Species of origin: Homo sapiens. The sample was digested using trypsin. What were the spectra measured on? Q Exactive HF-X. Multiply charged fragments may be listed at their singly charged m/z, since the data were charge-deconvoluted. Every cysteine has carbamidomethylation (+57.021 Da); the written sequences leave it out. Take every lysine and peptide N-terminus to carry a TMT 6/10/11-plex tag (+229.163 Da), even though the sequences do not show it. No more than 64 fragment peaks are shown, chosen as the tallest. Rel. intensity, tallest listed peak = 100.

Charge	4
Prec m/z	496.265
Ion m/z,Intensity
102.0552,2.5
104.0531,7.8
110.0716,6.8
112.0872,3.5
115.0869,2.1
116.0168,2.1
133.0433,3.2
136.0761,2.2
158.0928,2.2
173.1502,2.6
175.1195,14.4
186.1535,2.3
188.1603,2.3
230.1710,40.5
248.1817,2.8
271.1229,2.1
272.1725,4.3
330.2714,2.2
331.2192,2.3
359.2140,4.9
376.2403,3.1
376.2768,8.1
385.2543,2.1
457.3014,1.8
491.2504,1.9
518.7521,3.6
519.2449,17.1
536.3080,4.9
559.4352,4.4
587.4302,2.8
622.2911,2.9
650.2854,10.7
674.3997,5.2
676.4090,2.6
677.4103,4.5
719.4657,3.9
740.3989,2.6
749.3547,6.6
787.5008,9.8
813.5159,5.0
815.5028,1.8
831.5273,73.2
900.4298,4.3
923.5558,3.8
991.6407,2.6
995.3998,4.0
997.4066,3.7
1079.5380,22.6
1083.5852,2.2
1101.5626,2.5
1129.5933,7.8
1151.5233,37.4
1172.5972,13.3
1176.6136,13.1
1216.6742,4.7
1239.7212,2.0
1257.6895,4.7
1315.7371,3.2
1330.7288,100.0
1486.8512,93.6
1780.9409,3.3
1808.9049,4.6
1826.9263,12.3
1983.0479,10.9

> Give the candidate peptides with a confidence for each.
ECMVMRDPTTKR - 99%

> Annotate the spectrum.
y5: 831.5273
intact tag: 230.1710
b7: 1151.5233
b2: 519.2449
y1: 175.1195
b3: 650.2854
immonium M: 104.0531
b4: 749.3547
y5-H2O: 813.5159
b1: 359.2140
y8-NH3: 1216.6742
b6++: 518.7521
immonium R-NH3: 112.0872
y9-NH3: 1315.7371
immonium C(cam): 133.0433
a3: 622.2911
immonium E: 102.0552
a1: 331.2192
y1-NH3: 158.0928
a2: 491.2504